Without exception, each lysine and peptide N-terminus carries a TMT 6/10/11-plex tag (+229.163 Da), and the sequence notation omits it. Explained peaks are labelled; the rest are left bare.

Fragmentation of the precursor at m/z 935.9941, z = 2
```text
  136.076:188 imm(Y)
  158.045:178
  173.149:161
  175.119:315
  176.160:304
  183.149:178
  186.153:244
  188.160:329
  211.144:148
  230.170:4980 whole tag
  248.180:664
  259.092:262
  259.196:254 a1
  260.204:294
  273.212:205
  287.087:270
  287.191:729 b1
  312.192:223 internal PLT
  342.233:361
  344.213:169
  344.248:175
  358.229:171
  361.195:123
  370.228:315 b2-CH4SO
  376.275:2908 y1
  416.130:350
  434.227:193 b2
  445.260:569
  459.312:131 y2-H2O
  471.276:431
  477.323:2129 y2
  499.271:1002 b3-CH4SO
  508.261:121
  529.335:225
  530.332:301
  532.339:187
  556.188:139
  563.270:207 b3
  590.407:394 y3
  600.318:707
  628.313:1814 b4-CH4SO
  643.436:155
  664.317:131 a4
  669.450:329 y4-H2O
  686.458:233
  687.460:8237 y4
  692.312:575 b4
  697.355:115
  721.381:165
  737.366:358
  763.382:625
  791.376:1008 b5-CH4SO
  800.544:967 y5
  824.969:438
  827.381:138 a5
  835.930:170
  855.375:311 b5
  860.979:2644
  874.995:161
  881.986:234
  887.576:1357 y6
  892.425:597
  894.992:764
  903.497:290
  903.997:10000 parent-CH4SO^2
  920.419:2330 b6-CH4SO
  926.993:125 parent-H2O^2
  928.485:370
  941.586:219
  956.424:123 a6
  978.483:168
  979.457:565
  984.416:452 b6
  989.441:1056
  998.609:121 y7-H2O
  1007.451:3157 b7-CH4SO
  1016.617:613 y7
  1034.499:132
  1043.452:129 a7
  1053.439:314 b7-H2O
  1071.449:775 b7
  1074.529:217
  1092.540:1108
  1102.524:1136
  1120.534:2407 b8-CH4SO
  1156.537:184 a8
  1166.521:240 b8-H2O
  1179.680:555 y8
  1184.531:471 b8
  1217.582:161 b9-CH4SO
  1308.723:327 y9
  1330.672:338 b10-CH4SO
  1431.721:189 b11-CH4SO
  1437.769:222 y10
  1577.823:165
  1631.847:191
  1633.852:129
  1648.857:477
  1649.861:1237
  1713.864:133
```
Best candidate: GM(ox)EEYESLPLTK, 99%
Elemental formula: C77[13C]8H137N15[15N]2O27S
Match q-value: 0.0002

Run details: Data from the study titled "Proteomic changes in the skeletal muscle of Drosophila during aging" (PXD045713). The sample comes from Drosophila melanogaster. Experimental condition: run type: fraction series; strain: w1118; material: thorax (skeletal muscle), male; mixed conditions: age 1 week and 8 weeks; fraction: 12. The enzyme used for digestion was trypsin. Tandem mass spectra were obtained on Orbitrap Fusion by means of HCD fragmentation.